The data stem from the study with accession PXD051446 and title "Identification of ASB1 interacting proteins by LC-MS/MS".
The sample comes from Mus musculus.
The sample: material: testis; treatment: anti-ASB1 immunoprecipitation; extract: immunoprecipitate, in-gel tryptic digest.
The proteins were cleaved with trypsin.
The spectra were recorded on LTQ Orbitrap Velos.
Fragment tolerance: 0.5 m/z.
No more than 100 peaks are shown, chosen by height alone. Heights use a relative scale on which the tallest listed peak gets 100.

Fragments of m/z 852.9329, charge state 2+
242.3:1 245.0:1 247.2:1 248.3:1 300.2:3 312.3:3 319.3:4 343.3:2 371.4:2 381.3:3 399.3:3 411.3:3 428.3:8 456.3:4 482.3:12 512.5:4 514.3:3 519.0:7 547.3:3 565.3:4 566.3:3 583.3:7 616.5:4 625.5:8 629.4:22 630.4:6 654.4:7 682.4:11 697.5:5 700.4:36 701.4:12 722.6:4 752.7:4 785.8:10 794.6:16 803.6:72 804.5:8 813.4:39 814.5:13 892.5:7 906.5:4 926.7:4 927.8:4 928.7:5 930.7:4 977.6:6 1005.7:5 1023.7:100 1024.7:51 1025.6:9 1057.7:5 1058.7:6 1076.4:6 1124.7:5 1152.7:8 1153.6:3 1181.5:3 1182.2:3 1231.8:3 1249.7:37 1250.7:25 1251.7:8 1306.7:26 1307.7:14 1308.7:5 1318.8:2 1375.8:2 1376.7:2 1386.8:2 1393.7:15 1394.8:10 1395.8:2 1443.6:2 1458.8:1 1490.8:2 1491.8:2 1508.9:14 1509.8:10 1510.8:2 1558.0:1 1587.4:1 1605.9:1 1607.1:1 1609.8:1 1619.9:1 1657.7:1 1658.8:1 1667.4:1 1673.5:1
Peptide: VPDSGPEPILAFYGSR, 99%
Mods: none | Theoretical neutral mass: 1703.8519 Da | Mass error: -0.4 ppm | Backbone bonds with an ion: 13 of 15 | Residues the ladder does not order: G14-R16
Fragment assignments:
- 312.3: b(3)
- 319.3: y(3)
- 371.4: a(4)
- 381.3: b(4)-H2O
- 399.3: b(4)
- 428.3: a(5)
- 456.3: b(5)
- 482.3: y(4)
- 512.5: y(9)^2
- 625.5: y(11)^2
- 629.4: y(5)
- 630.4: y(5) isotope
- 654.4: a(7)
- 682.4: b(7)
- 697.5: y(13)^2
- 700.4: y(6)
- 701.4: y(6) isotope
- 794.6: y(15)-H2O^2
- 803.6: y(15)^2
- 813.4: y(7)
- 814.5: y(7) isotope
- 892.5: b(9)
- 926.7: y(8)
- 977.6: a(10)
- 1023.7: y(9)
- 1024.7: y(9) isotope
- 1058.7: b(11)-H2O
- 1152.7: y(10)
- 1153.6: y(10) isotope
- 1231.8: y(11)-H2O
- 1249.7: y(11)
- 1250.7: y(11) isotope
- 1306.7: y(12)
- 1307.7: y(12) isotope
- 1386.8: b(13)
- 1393.7: y(13)
- 1394.8: y(13) isotope
- 1490.8: y(14)-H2O
- 1508.9: y(14)
- 1509.8: y(14) isotope